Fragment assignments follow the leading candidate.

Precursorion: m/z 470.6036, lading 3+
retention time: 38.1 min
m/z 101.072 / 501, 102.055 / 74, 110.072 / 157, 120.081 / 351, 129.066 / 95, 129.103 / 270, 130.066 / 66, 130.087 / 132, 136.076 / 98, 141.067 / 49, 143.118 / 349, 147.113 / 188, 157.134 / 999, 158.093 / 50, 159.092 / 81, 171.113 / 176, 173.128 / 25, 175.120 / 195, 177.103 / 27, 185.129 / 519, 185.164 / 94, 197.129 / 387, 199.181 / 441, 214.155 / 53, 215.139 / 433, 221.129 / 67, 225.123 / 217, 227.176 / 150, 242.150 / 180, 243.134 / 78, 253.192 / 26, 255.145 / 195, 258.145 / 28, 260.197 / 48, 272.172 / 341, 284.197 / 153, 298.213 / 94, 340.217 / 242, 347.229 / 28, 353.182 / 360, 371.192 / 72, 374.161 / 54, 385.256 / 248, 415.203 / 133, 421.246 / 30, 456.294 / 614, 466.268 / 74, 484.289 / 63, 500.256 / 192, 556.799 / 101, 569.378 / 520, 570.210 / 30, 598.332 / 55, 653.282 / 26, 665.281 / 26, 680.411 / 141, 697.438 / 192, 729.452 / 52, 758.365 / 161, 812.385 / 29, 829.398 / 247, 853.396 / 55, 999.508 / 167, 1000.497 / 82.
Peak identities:
147.113: y1 +K
260.197: y2 +L
347.229: y3 +S
484.289: y4 +H
598.332: y5 +N
758.365: y6 +C(cam)
829.398: y7 +A
415.203: y7++
999.508: y9 +GL
500.256: y9++
556.799: y10++ +L
185.129: b2 +AL
298.213: b3 +L
129.103: y1-H2O
130.087: y1-NH3
157.134: a2
242.150: internal GLA
284.197: internal LLG
110.072: Imm-H
First choice: ALLLGLAC(cam)NHSLK
Match probability: 0.99
Mods: carbamidomethylation on C8 | Error: +2.1 ppm | Species: Mus musculus | Order taken from the database: A1-L2, G5-L6

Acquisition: Material from Mus musculus was analysed. Recorded for this sample: strain: GAN-KP gastric cancer cells; material: extracellular vesicles from conditioned medium. Enzyme used for proteolysis: trypsin. These spectra were measured on Q Exactive.